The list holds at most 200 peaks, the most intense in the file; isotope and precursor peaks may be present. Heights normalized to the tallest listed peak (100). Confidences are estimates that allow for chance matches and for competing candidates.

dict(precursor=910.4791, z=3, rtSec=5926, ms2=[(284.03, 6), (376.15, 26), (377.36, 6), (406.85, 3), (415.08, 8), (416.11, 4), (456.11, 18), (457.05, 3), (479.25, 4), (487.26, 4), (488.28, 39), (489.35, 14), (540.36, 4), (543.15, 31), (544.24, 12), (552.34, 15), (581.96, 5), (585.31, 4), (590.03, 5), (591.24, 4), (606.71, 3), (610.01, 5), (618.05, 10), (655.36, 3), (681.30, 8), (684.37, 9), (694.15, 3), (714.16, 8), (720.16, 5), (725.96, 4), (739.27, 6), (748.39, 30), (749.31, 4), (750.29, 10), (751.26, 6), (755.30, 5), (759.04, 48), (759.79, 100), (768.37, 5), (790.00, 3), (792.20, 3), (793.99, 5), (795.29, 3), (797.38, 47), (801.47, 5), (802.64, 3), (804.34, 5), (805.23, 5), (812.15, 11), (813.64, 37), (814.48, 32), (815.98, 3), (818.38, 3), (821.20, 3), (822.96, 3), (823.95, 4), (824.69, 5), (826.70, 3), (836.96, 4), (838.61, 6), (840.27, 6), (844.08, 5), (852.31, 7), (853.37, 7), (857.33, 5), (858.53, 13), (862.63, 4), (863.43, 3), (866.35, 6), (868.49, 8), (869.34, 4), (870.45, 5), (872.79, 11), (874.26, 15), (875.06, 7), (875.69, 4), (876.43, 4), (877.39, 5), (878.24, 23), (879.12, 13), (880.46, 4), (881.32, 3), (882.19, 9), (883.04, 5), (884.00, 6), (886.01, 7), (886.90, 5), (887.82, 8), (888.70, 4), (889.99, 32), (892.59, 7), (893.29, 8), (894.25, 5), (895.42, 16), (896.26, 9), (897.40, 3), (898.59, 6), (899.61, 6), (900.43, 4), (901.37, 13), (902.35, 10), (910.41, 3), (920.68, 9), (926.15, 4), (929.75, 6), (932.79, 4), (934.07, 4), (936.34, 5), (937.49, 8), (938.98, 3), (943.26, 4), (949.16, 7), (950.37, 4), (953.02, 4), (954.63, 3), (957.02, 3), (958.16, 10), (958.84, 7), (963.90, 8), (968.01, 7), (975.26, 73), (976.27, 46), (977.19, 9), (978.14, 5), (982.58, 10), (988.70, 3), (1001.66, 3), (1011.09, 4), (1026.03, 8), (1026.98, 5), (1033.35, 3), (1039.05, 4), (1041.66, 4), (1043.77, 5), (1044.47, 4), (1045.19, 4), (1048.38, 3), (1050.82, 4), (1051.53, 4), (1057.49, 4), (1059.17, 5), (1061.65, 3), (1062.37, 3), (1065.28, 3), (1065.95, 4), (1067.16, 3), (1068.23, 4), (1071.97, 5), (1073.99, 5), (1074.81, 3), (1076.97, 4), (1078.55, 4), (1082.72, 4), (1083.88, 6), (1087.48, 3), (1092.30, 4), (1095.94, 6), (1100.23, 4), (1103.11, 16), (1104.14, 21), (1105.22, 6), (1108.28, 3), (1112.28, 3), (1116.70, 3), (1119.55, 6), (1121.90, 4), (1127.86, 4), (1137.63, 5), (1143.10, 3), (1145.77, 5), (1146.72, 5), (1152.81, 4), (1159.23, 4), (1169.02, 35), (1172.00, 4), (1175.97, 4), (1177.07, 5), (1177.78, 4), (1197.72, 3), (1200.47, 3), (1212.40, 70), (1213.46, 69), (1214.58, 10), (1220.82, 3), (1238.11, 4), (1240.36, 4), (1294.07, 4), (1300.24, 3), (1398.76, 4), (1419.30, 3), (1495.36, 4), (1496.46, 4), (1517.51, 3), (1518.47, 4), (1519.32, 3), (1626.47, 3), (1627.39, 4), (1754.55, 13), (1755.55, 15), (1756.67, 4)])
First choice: [+229.1629]-LLPMQVDGEPWMQPQC[+57.0215]TIK[+229.1629]
Confidence: 0.99
Chemical formula: C116[13C]8H199N27[15N]2O33S3
Monoisotopic mass: 2728.4156 Da
Precursor mass error: -0.1 ppm
Backbone bonds with an ion: 10 of 18
Protein match: Diacylglycerol kinase gamma (Dgkg, Q91WG7)
Protein positions: 740-758
Taxon: Mus musculus
Residues the ladder does not order: L1-L2, P3-M4, V6-E9, P10-W11, C16-I18
Assigned peaks: 376.15 y1, 750.29 y4, 878.24 y5, 975.26 y6, 488.28 y6^2, 552.34 y7^2, 1517.51 y10, 759.79 y10^2, 456.11 b2, 684.37 b4, 812.15 b5, 1212.40 b9, 748.39 b11^2, 813.64 b12^2, 1754.55 b13, 958.16 y6-17, 893.29 b6-18, 901.37 y13-17^2 or y13-18^2, 457.05 b2 iso1, 751.26 y4 iso1, 879.12 y5 iso1, 894.25 b6-18 iso1, 976.27 y6 iso1, 1755.55 b13 iso1

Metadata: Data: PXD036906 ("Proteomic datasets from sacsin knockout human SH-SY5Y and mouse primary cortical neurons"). Sample source (organism): Mus musculus. The peptides come from proteins digested with trypsin. MS2 fragmentation method: CID. Expect fragment mass errors of up to 0.5 m/z.